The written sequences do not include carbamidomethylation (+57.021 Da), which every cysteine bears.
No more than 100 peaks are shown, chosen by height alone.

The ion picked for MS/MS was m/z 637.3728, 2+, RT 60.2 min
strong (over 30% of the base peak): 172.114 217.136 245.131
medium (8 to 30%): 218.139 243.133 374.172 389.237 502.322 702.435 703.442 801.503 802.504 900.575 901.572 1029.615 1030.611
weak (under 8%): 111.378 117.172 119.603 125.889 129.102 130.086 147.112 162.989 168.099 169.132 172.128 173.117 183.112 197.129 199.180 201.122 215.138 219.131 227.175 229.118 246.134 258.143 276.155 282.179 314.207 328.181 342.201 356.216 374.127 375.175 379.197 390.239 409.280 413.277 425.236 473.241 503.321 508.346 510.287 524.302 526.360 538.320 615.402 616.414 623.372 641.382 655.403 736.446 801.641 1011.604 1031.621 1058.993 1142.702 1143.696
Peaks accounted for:
129.102,y1-H2O
130.086,y1-NH3
147.112,y1
183.112,internal-SL-H2O
199.180,internal-LL-CO
201.122,internal-SL
215.138,internal-LE-CO
217.136,a2
218.139,a2 13C
227.175,internal-LL
229.118,internal-EV
243.133,internal-LE
245.131,b2
246.134,b2 13C
258.143,y2-H2O
276.155,y2
314.207,internal-SLL
342.201,internal-LEV
356.216,internal-LLE
374.172,b3
375.175,b3 13C
389.237,y3
390.239,y3 13C
413.277,internal-VSLL
473.241,b4
502.322,y4
503.321,y4 13C
615.402,y5
702.435,y6
703.442,y6 13C
801.503,y7
802.504,y7 13C
900.575,y8
901.572,y8 13C
1011.604,y9-H2O
1029.615,y9
1030.611,y9 13C
1031.621,y9 13C2
1142.702,y10
1143.696,y10 13C
Best candidate: MLEVVSLLLEK
How sure: 0.99
Modified residues: none
Calculated monoisotopic mass: 1272.7363 Da
Mass error: -4.1 ppm
Intensity explained: 84%
Bond coverage: 10 of 10
Protein's organism: Homo sapiens

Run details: The sample material stems from Homo sapiens. MS2 fragmentation method: HCD.